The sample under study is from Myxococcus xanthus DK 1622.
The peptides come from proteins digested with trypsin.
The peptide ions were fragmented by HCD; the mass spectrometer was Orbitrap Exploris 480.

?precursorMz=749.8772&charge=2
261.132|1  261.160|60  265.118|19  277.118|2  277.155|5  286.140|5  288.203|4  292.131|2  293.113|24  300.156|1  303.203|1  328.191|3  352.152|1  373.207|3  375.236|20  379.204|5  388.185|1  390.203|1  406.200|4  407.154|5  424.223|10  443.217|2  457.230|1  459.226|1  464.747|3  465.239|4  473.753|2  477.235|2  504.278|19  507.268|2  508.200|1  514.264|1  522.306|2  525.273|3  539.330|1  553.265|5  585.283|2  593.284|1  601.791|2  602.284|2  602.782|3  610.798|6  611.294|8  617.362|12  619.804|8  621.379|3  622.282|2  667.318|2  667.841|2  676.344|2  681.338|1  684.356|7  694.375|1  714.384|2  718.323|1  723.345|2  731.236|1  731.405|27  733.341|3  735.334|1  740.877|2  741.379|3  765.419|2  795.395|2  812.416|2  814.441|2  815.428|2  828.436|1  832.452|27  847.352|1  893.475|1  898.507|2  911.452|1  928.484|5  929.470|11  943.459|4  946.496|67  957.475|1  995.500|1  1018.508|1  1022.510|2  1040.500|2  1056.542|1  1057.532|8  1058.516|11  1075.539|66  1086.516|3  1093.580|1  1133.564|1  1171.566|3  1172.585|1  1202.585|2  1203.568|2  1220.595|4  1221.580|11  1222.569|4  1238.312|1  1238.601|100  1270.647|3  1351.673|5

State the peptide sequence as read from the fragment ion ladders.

Neutral precursor mass: 1497.740 Da, from m/z 749.8772 at charge 2+.

For the y series, read from the C-terminus and start from water plus a proton (19.018):
y2 288.203: +269.185 = possibly L/I + R
y3 375.236: +87.033 = S
y4 504.278: +129.042 = E
y5 617.362: +113.084 = L/I
y6 731.405: +114.043 = N
y7 832.452: +101.047 = T
y8 946.496: +114.044 = N
y9 1075.539: +129.043 = E
y10 1238.601: +163.062 = Y
From: last y ion; to: whole peptide (MH+); difference: 260.15 = possibly F + L/I

Here is the b series, read from the N-terminus and starting from a proton (1.007):
b2 261.160: +260.153 = possibly F + L/I
b3 424.223: +163.063 = Y
b4 553.265: +129.042 = E

Reading, N- to C-terminus: <gap 260.153>YENTNLES<gap 269.185> (unresolved stretches are given as masses). Each L may be isoleucine.

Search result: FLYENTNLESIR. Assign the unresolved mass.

260.153: FL, 260.152 by calculation
269.185: IR, 269.185 by calculation
Its calculated mass is 1497.746 Da, and the precursor gives 1497.740.

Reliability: confident
Assigned peaks: 261.160 b2; 265.118 YE-CO internal; 277.155 LY internal; 288.203 y2; 293.113 YE internal; 375.236 y3; 388.185 LYE-H2O internal; 406.200 LYE internal; 407.154 YEN internal; 424.223 b3; 464.747 y8-H2O++; 465.239 y8-NH3++; 473.753 y8++; 504.278 y4; 508.200 YENT internal; 525.273 a4; 553.265 b4; 610.798 y10-H2O++; 611.294 y10-NH3++; 617.362 y5; 619.804 y10++; 676.344 y11++; 714.384 y6-NH3; 731.405 y6; 740.877 parent-H2O++; 741.379 parent-H2O++ 13C; 814.441 y7-H2O; 815.428 y7-NH3; 832.452 y7; 928.484 y8-H2O; 929.470 y8-NH3; 946.496 y8; 1057.532 y9-H2O; 1058.516 y9-NH3; 1075.539 y9; 1220.595 y10-H2O; 1221.580 y10-NH3; 1238.601 y10
Probable second peptide in the scan: KLNAQLTELSQEQADYIGVK, 3+, precursor 750.07. Ions: 303.203 y3; 694.375 y6; 765.419 y7; 893.475 y8; 1022.510 y9